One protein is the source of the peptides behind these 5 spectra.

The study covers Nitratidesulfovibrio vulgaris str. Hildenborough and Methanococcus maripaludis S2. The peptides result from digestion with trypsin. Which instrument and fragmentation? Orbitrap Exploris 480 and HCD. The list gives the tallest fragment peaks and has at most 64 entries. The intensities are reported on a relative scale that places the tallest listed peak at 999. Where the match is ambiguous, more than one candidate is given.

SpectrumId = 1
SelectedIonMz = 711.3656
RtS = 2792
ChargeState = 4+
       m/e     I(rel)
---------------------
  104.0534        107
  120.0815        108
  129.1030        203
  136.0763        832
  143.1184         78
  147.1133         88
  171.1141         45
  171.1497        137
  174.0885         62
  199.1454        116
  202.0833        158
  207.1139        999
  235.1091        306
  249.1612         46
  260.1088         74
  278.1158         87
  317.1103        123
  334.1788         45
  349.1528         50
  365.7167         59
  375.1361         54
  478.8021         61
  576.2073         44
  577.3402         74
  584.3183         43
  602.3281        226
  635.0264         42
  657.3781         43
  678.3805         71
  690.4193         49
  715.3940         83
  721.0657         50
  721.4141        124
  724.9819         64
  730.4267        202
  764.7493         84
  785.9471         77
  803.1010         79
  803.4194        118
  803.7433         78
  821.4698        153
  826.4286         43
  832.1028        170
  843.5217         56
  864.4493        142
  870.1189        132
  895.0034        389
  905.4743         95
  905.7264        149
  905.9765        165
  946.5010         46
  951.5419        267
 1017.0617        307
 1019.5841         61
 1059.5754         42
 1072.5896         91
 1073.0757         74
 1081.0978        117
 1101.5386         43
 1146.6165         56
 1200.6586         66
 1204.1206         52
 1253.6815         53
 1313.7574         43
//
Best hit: AYNSDMQMLFAEKIEDLIKGGNNIK
Confidence: high, 99%
Fragment ions:
147.1133: y1
602.3281: y6
730.4267: y7
365.7167: y7^2+
843.5217: y8
478.8021: y9^2+
1200.6586: y11
1313.7574: y12
657.3781: y12^2+
785.9471: y14^2+
821.4698: y15^2+
895.0034: y16^2+
951.5419: y17^2+
1017.0617: y18^2+
678.3805: y18^3+
1081.0978: y19^2+
721.0657: y19^3+
1146.6165: y20^2+
764.7493: y20^3+
1204.1206: y21^2+
803.1010: y21^3+
832.1028: y22^3+
870.1189: y23^3+
235.1091: b2
349.1528: b3
129.1030: y1-H2O
1072.5896: y19-NH3^2+
207.1139: a2
174.0885: int NS-CO
202.0833: int NS
260.1088: int MQ
278.1158: int YN
317.1103: int NSD
375.1361: int DMQ
104.0534: immonium M
120.0815: immonium F
136.0763: immonium Y

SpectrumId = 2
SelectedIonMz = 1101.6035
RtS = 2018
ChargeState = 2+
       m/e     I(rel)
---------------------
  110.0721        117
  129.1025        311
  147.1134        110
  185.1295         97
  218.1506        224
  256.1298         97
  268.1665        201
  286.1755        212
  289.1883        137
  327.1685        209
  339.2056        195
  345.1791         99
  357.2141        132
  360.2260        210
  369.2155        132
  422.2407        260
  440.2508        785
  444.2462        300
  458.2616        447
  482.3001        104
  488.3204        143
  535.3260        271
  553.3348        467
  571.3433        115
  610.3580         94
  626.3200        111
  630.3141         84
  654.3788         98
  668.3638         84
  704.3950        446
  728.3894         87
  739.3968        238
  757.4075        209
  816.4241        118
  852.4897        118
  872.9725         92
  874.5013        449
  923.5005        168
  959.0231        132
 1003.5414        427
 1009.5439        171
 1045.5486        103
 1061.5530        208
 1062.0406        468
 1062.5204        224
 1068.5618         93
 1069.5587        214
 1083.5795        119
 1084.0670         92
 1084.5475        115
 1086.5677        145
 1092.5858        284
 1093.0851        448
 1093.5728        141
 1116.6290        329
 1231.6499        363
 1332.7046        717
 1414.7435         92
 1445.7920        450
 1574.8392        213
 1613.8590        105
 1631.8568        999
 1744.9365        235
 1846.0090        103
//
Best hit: IATATIGELTDIEGISEKAAAK
Confidence: high, 99%
Fragment ions:
147.1134: y1
218.1506: y2
289.1883: y3
360.2260: y4
488.3204: y5
704.3950: y7
874.5013: y9
1003.5414: y10
1116.6290: y11
1231.6499: y12
1332.7046: y13
1445.7920: y14
1574.8392: y15
1631.8568: y16
816.4241: y16^2+
1744.9365: y17
872.9725: y17^2+
1846.0090: y18
923.5005: y18^2+
959.0231: y19^2+
1009.5439: y20^2+
185.1295: b2
286.1755: b3
357.2141: b4
458.2616: b5
571.3433: b6
757.4075: b8
1086.5677: b11
129.1025: y1-H2O
1613.8590: y16-H2O
268.1665: b3-H2O
339.2056: b4-H2O
440.2508: b5-H2O
553.3348: b6-H2O
610.3580: b7-H2O
739.3968: b8-H2O
852.4897: b9-H2O
1068.5618: b11-H2O
1092.5858: precursor-H2O^2+
1093.0851: precursor-NH3^2+
327.1685: int SEK-H2O
345.1791: int SEK

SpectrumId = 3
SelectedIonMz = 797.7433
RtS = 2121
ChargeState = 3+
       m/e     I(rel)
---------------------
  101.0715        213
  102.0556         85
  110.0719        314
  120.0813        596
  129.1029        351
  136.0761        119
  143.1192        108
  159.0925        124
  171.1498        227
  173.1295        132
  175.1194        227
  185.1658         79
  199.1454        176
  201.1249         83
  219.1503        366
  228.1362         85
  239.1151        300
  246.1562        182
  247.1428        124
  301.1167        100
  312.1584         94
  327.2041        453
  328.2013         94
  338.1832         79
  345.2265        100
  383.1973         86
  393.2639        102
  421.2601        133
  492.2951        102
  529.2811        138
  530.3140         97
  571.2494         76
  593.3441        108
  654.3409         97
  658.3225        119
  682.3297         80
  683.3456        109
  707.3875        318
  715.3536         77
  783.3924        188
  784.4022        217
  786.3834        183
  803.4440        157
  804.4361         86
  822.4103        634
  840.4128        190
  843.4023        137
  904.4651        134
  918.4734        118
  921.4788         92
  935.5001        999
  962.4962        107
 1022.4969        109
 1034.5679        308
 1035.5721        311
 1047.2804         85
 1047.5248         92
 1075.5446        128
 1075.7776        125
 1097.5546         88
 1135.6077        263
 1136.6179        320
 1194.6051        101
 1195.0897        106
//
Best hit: VVQMAEGAGIDGQTVLDNTFVAR
Confidence: high, 99%
Fragment ions:
175.1194: y1
246.1562: y2
345.2265: y3
492.2951: y4
593.3441: y5
707.3875: y6
822.4103: y7
935.5001: y8
1034.5679: y9
1135.6077: y10
199.1454: b2
327.2041: b3
529.2811: b5
658.3225: b6
715.3536: b7
786.3834: b8
843.4023: b9
328.2013: y3-NH3
918.4734: y8-NH3
171.1498: a2
173.1295: int TV-CO
201.1249: int TV
219.1503: int FV-CO
228.1362: int VQ
247.1428: int FV
301.1167: int DGQ
101.0715: immonium Q
102.0556: immonium E
120.0813: immonium F
1035.5721: y9 M+1
1136.6179: y10 M+1
Probable co-eluting peptide: AVLHPVDAPPAEWKNPLDAFTHTLEHER (4+), giving b4 421.2601, y5 683.3456, y6 784.4022, b8 803.4440

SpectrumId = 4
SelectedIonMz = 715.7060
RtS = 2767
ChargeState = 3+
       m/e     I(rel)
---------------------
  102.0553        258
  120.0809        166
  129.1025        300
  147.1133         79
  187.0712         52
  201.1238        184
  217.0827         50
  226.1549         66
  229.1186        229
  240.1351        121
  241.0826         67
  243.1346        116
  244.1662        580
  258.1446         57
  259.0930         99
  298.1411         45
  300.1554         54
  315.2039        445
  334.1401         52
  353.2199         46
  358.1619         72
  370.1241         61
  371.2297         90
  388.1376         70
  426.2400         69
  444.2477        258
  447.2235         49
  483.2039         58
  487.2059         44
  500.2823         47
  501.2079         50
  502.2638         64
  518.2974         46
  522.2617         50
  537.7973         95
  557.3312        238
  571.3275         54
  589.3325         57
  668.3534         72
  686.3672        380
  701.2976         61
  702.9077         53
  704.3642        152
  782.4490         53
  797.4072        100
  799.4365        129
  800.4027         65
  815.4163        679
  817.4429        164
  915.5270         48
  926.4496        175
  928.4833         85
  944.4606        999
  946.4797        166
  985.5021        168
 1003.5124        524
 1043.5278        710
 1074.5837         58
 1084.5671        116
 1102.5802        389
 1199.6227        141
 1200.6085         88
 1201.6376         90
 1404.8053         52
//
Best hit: EKIFADLEGVVEEELEAPK
Confidence: high, 99%
Fragment ions:
147.1133: y1
244.1662: y2
315.2039: y3
444.2477: y4
557.3312: y5
686.3672: y6
815.4163: y7
944.4606: y8
1043.5278: y9
522.2617: y9^2+
1199.6227: y11
258.1446: b2
371.2297: b3
518.2974: b4
589.3325: b5
704.3642: b6
817.4429: b7
946.4797: b8
1003.5124: b9
502.2638: b9^2+
1102.5802: b10
1201.6376: b11
129.1025: y1-H2O
226.1549: y2-H2O
426.2400: y4-H2O
797.4072: y7-H2O
926.4496: y8-H2O
240.1351: b2-H2O
353.2199: b3-H2O
500.2823: b4-H2O
571.3275: b5-H2O
799.4365: b7-H2O
928.4833: b8-H2O
985.5021: b9-H2O
1084.5671: b10-H2O
102.0553: a1
1074.5837: a10
187.0712: int AD
201.1238: int DL-CO
229.1186: int DL
241.0826: int EE-H2O
243.1346: int LE
259.0930: int EE
298.1411: int EAP
300.1554: int ADL
334.1401: int FAD
358.1619: int DLE
370.1241: int EEE-H2O
388.1376: int EEE
447.2235: int IFAD
487.2059: int VEEE
120.0809: immonium F

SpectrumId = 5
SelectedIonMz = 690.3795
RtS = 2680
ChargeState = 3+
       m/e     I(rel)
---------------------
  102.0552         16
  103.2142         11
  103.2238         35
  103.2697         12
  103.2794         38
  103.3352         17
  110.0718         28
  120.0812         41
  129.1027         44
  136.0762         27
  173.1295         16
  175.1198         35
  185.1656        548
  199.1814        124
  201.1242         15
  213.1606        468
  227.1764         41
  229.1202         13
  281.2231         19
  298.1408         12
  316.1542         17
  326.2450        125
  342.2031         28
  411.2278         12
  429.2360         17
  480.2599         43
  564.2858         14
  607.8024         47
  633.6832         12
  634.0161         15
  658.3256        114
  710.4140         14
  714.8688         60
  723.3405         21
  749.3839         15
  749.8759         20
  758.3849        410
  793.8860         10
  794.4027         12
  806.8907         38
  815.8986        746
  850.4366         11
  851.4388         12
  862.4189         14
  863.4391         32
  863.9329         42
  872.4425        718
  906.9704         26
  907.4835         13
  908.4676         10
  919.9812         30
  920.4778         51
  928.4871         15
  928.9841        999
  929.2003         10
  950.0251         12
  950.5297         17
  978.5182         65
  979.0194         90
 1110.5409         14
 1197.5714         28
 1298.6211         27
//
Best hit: LVIIDSLTSTFRNEFTGR
Confidence: high, 99%
Fragment ions:
175.1198: y1
480.2599: y4
723.3405: y6
564.2858: y9^2+
607.8024: y10^2+
658.3256: y11^2+
714.8688: y12^2+
758.3849: y13^2+
815.8986: y14^2+
872.4425: y15^2+
928.9841: y16^2+
978.5182: y17^2+
213.1606: b2
326.2450: b3
862.4189: y7-NH3
1110.5409: y9-NH3
1197.5714: y10-NH3
1298.6211: y11-NH3
749.3839: y13-H2O^2+
749.8759: y13-NH3^2+
806.8907: y14-H2O^2+
863.4391: y15-H2O^2+
863.9329: y15-NH3^2+
919.9812: y16-H2O^2+
920.4778: y16-NH3^2+
185.1656: a2
173.1295: int SL-CO
199.1814: int II-CO
201.1242: int SL
227.1764: int II
229.1202: int ID
298.1408: int IDS-H2O
316.1542: int IDS
342.2031: int IID
429.2360: int IIDS
102.0552: immonium E
120.0812: immonium F
979.0194: y17^2+ M+1

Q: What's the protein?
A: DNA repair and recombination protein RadA (radA, P0CW59, Methanococcus maripaludis).

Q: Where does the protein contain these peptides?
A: IATATIGELTDIEGISEKAAAK (30-51), EKIFADLEGVVEEELEAPK (126-144), VVQMAEGAGIDGQTVLDNTFVAR (159-181), AYNSDMQMLFAEKIEDLIKGGNNIK (182-206), LVIIDSLTSTFRNEFTGR (207-224).

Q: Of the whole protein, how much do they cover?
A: The sequence coverage is 107 of 322 residues, equal to 33%.